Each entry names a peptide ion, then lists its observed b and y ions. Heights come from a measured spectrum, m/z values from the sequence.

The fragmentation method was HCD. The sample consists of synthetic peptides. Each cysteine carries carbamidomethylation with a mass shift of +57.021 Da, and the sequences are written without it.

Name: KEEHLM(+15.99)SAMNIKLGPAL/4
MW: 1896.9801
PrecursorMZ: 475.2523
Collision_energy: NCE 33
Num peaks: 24
132.102 100 y(1)
203.139 6 y(2)
258.145 2 b(2)
300.192 4 y(3)
319.169 4 b(5)++
357.213 4 y(4)
387.187 2 b(3)
392.687 9 b(6)++
436.203 9 b(7)++
470.297 3 y(5)
471.721 25 b(8)++
524.246 10 b(4)
533.606 21 b(14)+++
537.241 13 b(9)++
594.263 32 b(10)++
598.392 9 y(6)
637.330 9 b(5)
650.805 17 b(11)++
784.366 3 b(6)
799.905 2 b(14)++
942.435 3 b(8)
1073.475 3 b(9)
1187.518 6 b(10)
1300.602 2 b(11)

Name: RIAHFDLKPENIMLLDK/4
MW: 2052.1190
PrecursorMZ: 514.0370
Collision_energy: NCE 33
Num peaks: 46
147.113 72 y(1)
239.648 69 b(4)++
244.658 2 y(4)++
262.140 99 y(2)
270.192 5 b(2)
310.178 5 y(5)++
313.182 14 b(5)++
341.230 75 b(3)
360.210 8 b(9)+++
366.720 2 y(6)++
370.696 86 b(6)++
375.224 59 y(3)
403.224 13 b(10)+++
427.238 33 b(7)++
441.239 17 b(11)+++
478.288 100 b(4)
478.933 32 b(12)+++
488.308 74 y(4)
491.285 17 b(8)++
522.613 12 b(13)+++
525.953 2 y(13)+++
536.789 14 y(9)++
539.811 7 b(9)++
560.308 4 b(14)+++
571.640 2 y(14)+++
595.319 6 y(15)+++
600.836 10 y(10)++
604.333 31 b(10)++
619.348 87 y(5)
625.357 7 b(5)
636.345 2 b(16)+++
657.378 6 y(11)++
661.354 37 b(11)++
714.892 9 y(12)++
717.896 36 b(12)++
732.432 16 y(6)
740.384 26 b(6)
783.417 28 b(13)++
788.426 11 y(13)++
839.958 11 b(14)++
846.475 10 y(7)
853.468 20 b(7)
975.518 3 y(8)
981.563 11 b(8)
1072.571 28 y(9)
1200.666 1 y(10)

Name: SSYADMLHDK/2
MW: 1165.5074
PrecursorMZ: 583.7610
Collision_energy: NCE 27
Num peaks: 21
147.113 6 y(1)
175.071 29 b(2)
262.140 17 y(2)
338.135 21 b(3)
379.679 1 y(6)++
399.199 22 y(3)
409.172 9 b(4)
415.197 4 y(7)++
496.729 100 y(8)++
512.283 13 y(4)
524.199 7 b(5)
540.245 30 y(9)++
643.323 23 y(5)
655.239 2 b(6)
758.350 60 y(6)
768.323 2 b(7)
829.387 84 y(7)
905.382 5 b(8)
992.451 44 y(8)
1020.409 4 b(9)
1079.483 3 y(9)

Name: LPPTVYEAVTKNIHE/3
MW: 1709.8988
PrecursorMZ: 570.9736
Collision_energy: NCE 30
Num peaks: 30
148.060 9 y(1)
211.144 32 b(2)
285.119 20 y(2)
308.197 1 b(3)
320.674 1 y(5)++
371.198 5 y(6)++
398.203 2 y(3)
409.245 1 b(4)
420.732 2 y(7)++
456.251 6 y(8)++
508.313 1 b(5)
512.246 6 y(4)
520.772 1 y(9)++
602.304 7 y(10)++
640.341 6 y(5)
651.838 9 y(11)++
657.359 3 b(12)++
671.376 1 b(6)
702.362 9 y(12)++
741.389 16 y(6)
750.888 100 y(13)++
799.415 13 y(14)++
800.419 7 b(7)
840.457 6 y(7)
871.456 1 b(8)
911.495 8 y(8)
1040.537 5 y(9)
1203.600 7 y(10)
1302.669 2 y(11)
1403.717 1 y(12)

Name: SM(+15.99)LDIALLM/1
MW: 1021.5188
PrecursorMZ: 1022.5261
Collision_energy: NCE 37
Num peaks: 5
235.075 100 b(2)
348.159 32 b(3)
463.186 71 b(4)
576.270 13 b(5)
647.307 11 b(6)

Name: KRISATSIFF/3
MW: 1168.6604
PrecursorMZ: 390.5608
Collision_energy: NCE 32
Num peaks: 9
166.086 100 y(1)
285.203 5 b(2)
313.155 9 y(2)
372.722 6 b(7)++
485.319 5 b(4)
556.357 9 b(5)
657.404 13 b(6)
744.436 44 b(7)
857.520 17 b(8)

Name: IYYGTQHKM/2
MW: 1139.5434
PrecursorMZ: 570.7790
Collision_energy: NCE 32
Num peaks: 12
150.058 2 y(1)
277.155 34 b(2)
278.153 14 y(2)
351.174 3 y(6)++
415.212 24 y(3)
432.705 21 y(7)++
514.237 20 y(8)++
543.271 5 y(4)
644.318 6 y(5)
701.340 45 y(6)
864.403 100 y(7)
1027.467 30 y(8)

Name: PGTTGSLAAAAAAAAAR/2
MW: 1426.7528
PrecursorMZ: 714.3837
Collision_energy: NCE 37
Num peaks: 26
155.081 39 b(2)
175.119 24 y(1)
246.156 3 y(2)
256.129 32 b(3)
317.193 4 y(3)
357.177 7 b(4)
388.230 7 y(4)
414.198 3 b(5)
459.267 10 y(5)
501.230 8 b(6)
530.305 16 y(6)
601.342 30 y(7)
614.314 3 b(7)
637.347 2 y(15)++
672.379 48 y(8)
685.352 4 b(8)
743.416 77 y(9)
756.389 3 b(9)
814.453 100 y(10)
827.426 1 b(10)
927.537 39 y(11)
1014.569 29 y(12)
1071.591 48 y(13)
1172.638 25 y(14)
1273.686 7 y(15)
1330.707 15 y(16)

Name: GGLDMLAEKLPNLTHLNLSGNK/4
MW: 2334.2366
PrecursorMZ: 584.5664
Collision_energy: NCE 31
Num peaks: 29
115.050 5 b(2)
147.113 9 y(1)
228.134 16 b(3)
343.161 20 b(4)
405.209 4 y(4)
436.574 15 y(12)+++
441.743 15 y(8)++
474.202 9 b(5)
492.267 8 y(9)++
516.967 5 y(14)+++
518.293 4 y(5)
548.809 5 y(10)++
583.660 53 y(16)+++
621.355 54 y(17)+++
632.336 11 y(6)
654.357 77 y(12)++
665.035 43 y(18)+++
673.363 11 b(19)+++
703.377 100 y(19)+++
710.899 15 y(13)++
741.072 15 y(20)+++
745.420 12 y(7)
760.079 5 y(21)+++
774.946 18 y(14)++
839.468 14 y(15)++
874.986 20 y(16)++
882.479 10 y(8)
931.528 8 y(17)++
983.527 7 y(9)

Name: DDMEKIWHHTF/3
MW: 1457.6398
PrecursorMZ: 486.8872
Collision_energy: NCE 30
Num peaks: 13
166.086 100 y(1)
231.061 22 b(2)
267.134 16 y(2)
404.193 20 y(3)
484.759 14 y(7)++
541.252 19 y(4)
549.280 17 y(8)++
614.800 34 y(9)++
647.288 9 b(10)++
672.314 15 y(10)++
727.331 12 y(5)
840.415 9 y(6)
968.510 4 y(7)

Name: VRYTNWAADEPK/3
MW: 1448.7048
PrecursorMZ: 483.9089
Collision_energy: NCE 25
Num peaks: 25
147.113 1 y(1)
244.166 29 y(2)
256.177 2 b(2)
260.648 1 b(4)++
280.140 4 y(5)++
315.658 4 y(6)++
317.669 2 b(5)++
373.208 5 y(3)
408.698 4 y(7)++
410.709 12 b(6)++
419.240 1 b(3)
446.227 4 b(7)++
481.746 1 b(8)++
488.235 17 y(4)
520.288 5 b(4)
539.259 1 b(9)++
559.272 100 y(5)
630.309 49 y(6)
634.331 50 b(5)
652.307 2 b(11)++
675.826 1 y(11)++
816.389 5 y(7)
820.410 22 b(6)
891.447 2 b(7)
930.432 1 y(8)

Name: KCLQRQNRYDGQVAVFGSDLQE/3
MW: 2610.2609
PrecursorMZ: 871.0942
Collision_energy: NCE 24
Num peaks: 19
148.060 8 y(1)
276.119 30 y(2)
389.203 6 y(3)
648.284 9 y(6)
681.838 19 b(10)++
710.349 2 b(11)++
774.378 6 b(12)++
795.352 14 y(7)
823.913 18 b(13)++
859.431 36 b(14)++
894.420 3 y(8)
908.965 98 b(15)++
982.500 46 b(16)++
1011.010 14 b(17)++
1054.526 8 b(18)++
1112.040 100 b(19)++
1168.582 65 b(20)++
1232.611 6 b(21)++
1242.090 3 y(21)++

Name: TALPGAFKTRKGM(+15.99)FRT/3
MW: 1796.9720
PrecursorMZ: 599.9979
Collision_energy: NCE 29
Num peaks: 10
120.066 6 y(1)
173.092 29 b(2)
286.176 7 b(3)
570.819 2 y(9)++
644.353 4 y(10)++
679.872 2 y(11)++
708.382 14 y(12)++
756.909 100 y(13)++
813.451 9 y(14)++
848.969 3 y(15)++

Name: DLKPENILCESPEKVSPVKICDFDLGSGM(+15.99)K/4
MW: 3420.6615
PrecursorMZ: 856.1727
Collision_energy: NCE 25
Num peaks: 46
147.113 7 y(1)
229.118 9 b(2)
294.148 4 y(2)
351.170 4 y(3)
357.213 26 b(3)
438.202 4 y(4)
462.263 2 b(8)++
495.223 10 y(5)
573.234 4 y(10)++
583.309 3 b(5)
608.307 25 y(6)
629.776 17 y(11)++
632.990 4 y(17)+++
650.316 5 b(11)++
693.823 7 y(12)++
697.352 4 b(6)
708.355 16 y(19)+++
723.334 6 y(7)
737.366 32 y(20)+++
759.743 15 b(20)+++
791.884 9 y(14)++
810.436 8 b(7)
813.087 8 b(21)+++
827.411 36 b(14)++
835.400 12 y(15)++
851.429 18 b(22)+++
876.945 6 b(15)++
884.934 10 y(16)++
920.461 7 b(16)++
923.520 5 b(8)
938.794 11 b(24)+++
948.982 4 y(17)++
976.489 4 b(25)+++
985.430 11 y(9)
995.496 4 b(26)+++
1018.522 13 b(18)++
1022.492 100 y(27)+++
1062.029 10 y(19)++
1082.570 11 b(19)++
1105.545 4 y(20)++
1145.460 14 y(10)
1212.593 6 b(10)
1250.082 7 y(22)++
1258.544 7 y(11)
1299.625 6 b(11)
1306.624 4 y(23)++